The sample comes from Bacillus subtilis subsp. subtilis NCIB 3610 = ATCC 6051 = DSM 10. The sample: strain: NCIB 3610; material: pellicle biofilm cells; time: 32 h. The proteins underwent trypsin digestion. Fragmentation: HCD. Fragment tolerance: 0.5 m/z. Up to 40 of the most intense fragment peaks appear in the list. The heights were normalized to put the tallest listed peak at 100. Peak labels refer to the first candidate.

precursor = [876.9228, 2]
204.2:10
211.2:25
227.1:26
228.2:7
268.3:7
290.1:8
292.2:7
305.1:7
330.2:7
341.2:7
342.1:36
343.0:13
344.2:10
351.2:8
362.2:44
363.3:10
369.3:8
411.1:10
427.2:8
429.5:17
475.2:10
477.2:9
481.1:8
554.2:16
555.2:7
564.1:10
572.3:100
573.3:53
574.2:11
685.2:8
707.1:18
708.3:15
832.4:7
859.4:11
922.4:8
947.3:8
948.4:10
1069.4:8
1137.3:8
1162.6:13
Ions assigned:
204.2	y_2 +GK
305.1	y_3 +T
362.2	y_4 +G
475.2	y_5 +I
572.3	y_6 +P
685.2	y_7 +I
832.4	y_8 +F
947.3	y_9 +D
227.1	b_2 +PE
342.1	b_3 +D
707.1	b_6 +SYD
554.2	y_6-H2O
411.1	b_4-H2O
564.1	a_5
363.3	y_4 iso1
555.2	y_6-H2O iso1
Putative peptide: PEDSYDVDFIPIGTGK, 0.99
Modifications: none
Theoretical neutral mass: 1751.8254 Da
Precursor mass error: +3.2 ppm
Matched intensity: 54%
Backbone bonds with an ion: 11 of 15
Protein's organism: Bacillus subtilis
Neutral mass: 1751.831 Da
Cleavage: one end was not made by the enzyme
Order not shown by the fragments: P1-E2, S4-D6, G15-K16